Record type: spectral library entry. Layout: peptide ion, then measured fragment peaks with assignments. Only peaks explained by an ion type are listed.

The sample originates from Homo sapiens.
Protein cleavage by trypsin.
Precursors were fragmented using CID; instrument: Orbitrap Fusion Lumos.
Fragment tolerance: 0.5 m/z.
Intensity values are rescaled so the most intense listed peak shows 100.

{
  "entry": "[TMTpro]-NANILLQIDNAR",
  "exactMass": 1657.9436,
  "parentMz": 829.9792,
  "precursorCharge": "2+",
  "mz_values": [343.10, 360.15, 419.18, 475.13, 490.19, 588.18, 604.23, 605.22, 689.27, 716.29, 717.35, 802.48, 812.50, 821.24, 942.41, 1055.53, 1071.54, 1169.54, 1184.58, 1240.63, 1282.70, 1299.73, 1413.60, 1484.74, 1485.81],
  "intensity_values": [5, 38, 14, 9, 10, 10, 22, 4, 11, 23, 51, 8, 12, 100, 37, 13, 19, 14, 13, 22, 6, 57, 5, 6, 5],
  "label": ["y3-NH3+", "y3+", "b1+", "y4+", "b2+", "y5+", "b3+", "b3+ iso1", "a4+", "y6+", "b4+", "a5+", "b5-H2O+", "parent-H2O++", "y8+", "y9+", "b7+", "y10+", "b8+", "y11+", "b9-NH3+", "b9+", "b10+", "b11+", "b11+ iso1"]
}
Match probability: 99%

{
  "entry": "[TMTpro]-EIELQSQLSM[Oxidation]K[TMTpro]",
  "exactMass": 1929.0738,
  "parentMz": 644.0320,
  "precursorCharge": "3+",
  "mz_values": [451.18, 566.59, 598.19, 623.31, 637.88, 676.19, 685.17, 686.33, 789.42, 798.31, 917.50, 1132.51],
  "intensity_values": [24, 19, 18, 100, 19, 10, 38, 6, 5, 9, 10, 10],
  "label": ["y1+", "b7++", "y2+", "b8++", "parent-H2O+++", "b3+", "y3+", "y3+ iso1", "b4+", "y4+", "b5+", "b7+"]
}
Match probability: 99%